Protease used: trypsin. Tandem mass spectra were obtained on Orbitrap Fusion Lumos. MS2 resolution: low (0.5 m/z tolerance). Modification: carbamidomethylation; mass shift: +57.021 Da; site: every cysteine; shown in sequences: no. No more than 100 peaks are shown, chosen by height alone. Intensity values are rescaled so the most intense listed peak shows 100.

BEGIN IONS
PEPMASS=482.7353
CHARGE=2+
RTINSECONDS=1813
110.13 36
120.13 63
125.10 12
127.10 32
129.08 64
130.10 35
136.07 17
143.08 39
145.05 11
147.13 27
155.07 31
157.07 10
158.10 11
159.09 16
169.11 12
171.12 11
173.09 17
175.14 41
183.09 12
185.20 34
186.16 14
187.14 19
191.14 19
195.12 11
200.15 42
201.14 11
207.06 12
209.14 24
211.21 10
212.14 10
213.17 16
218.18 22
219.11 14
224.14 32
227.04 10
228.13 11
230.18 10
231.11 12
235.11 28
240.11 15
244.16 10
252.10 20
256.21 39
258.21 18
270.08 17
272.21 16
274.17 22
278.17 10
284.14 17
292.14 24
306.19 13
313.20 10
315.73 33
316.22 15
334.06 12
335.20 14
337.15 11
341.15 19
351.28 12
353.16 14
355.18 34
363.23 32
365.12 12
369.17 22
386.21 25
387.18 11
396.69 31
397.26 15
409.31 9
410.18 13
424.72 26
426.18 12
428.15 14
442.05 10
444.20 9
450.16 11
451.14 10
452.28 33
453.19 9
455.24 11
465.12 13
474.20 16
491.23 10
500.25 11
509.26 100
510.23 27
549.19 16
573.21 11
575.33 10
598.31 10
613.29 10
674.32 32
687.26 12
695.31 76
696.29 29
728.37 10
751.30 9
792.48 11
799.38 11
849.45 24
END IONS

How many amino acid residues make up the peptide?
Residues: 9.

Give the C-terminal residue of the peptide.
Lysine, i.e. K.

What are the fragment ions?
ion	m/z
y1	147.13
y2	218.18
y3	355.18
y4	452.28
y5	509.26
y6	695.31
y7	792.48
y7^2	396.69
y8	849.45
b2	173.09
b3	270.08
y1-H2O	129.08
y2-H2O	200.15
y3-H2O	337.15
b2-H2O	155.07
b3-H2O	252.10
a2	145.05
imm(H)	110.13
imm(W)	159.09
y4+i	453.19
y5+i	510.23
y6+i	696.29

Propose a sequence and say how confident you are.
1. DGPWGPHAK	99%